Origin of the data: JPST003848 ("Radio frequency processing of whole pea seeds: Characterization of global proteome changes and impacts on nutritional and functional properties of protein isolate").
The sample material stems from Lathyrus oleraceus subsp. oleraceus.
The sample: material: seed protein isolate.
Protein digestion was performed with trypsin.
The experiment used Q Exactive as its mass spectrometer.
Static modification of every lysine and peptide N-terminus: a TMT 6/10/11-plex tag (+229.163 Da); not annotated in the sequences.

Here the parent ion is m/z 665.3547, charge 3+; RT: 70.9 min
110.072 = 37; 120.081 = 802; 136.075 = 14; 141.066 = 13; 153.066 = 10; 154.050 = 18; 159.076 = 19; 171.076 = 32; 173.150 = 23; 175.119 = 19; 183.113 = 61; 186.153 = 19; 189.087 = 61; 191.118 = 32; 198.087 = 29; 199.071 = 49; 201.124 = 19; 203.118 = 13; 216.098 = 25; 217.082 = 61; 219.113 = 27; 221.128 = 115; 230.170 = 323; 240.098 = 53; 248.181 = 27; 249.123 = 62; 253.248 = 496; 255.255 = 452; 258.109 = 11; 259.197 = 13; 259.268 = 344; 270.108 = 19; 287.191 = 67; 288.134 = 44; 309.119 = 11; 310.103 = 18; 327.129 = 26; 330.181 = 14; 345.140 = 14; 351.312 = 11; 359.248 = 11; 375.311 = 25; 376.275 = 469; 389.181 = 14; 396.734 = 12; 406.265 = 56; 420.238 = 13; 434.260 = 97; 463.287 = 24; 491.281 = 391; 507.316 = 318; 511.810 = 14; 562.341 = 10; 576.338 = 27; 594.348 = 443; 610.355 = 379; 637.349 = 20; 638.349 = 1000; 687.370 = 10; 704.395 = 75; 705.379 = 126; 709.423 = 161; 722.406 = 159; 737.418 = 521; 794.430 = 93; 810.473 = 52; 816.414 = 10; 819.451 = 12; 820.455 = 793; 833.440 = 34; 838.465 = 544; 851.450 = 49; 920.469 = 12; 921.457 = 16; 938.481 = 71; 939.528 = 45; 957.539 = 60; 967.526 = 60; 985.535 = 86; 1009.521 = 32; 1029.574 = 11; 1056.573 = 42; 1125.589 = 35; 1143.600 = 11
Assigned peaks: 376.28 [y(1) +K], 507.32 [y(2) +M], 594.35 [y(3) +S], 722.41 [y(4) +Q], 851.45 [y(5) +E], 938.48 [y(6) +S], 1009.52 [y(7) +A], 287.19 [b(1) +G], 434.26 [b(2) +F], 491.28 [b(3) +G], 638.35 [b(4) +F], 737.42 [b(5) +V], 838.47 [b(6) +T], 985.54 [b(7) +F], 1056.57 [b(8) +A], 1143.60 [b(9) +S], 359.25 [y(1)-NH3], 576.34 [y(3)-H2O], 704.40 [y(4)-H2O], 705.38 [y(4)-NH3], 833.44 [y(5)-H2O], 920.47 [y(6)-H2O], 921.46 [y(6)-NH3], 820.46 [b(6)-H2O], 967.53 [b(7)-H2O], 1125.59 [b(9)-H2O], 259.20 [a(1)], 406.27 [a(2)], 463.29 [a(3)], 610.36 [a(4)], 709.42 [a(5)], 810.47 [a(6)], 957.54 [a(7)], 141.07 [int. AS-H2O], 159.08 [int. AS], 183.11 [int. VT-H2O], 189.09 [int. SE-CO], 191.12 [int. FA-CO], 198.09 [int. QS-H2O], 199.07 [int. SE-H2O], 201.12 [int. VT], 216.10 [int. QS], 217.08 [int. SE], 219.11 [int. FA], 221.13 [int. TF-CO], 240.10 [int. EQ-H2O], 249.12 [int. TF], 258.11 [int. EQ], 327.13 [int. SEQ-H2O], 345.14 [int. SEQ], 120.08 [F immonium], 230.17 [cleaved tag]
Leading candidate: GFGFVTFASEQSMK
Reliability: firm, 99%
Source protein: RRM domain-containing protein (KIW84_050180, A0A9D5AC37)
Location: 47-60
Organism: Pisum sativum